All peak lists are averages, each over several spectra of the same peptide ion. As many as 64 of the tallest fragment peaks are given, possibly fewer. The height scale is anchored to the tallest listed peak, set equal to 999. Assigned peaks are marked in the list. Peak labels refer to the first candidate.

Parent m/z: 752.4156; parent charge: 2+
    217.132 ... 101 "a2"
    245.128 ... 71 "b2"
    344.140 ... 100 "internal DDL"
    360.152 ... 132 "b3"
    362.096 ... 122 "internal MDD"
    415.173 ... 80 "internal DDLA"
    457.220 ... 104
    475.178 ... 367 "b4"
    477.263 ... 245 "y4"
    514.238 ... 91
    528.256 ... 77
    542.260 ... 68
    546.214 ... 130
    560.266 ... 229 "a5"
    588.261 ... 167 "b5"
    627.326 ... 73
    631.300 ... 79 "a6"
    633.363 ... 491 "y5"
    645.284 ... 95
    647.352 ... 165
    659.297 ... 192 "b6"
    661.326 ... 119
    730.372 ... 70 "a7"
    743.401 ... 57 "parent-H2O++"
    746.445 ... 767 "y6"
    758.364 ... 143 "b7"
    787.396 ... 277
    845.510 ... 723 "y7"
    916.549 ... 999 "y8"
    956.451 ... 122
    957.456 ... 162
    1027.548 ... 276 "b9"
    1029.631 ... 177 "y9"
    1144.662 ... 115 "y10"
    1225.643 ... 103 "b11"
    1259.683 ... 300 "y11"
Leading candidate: LMDDLAVLRPTIF (prob. 0.99)
Molecular formula: C69H114N16O19S
Explained intensity: 80%
Order not shown by the fragments: L1-M2, P10-T11, I12-F13

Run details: Organism of origin: Zea mays. These are CID spectra.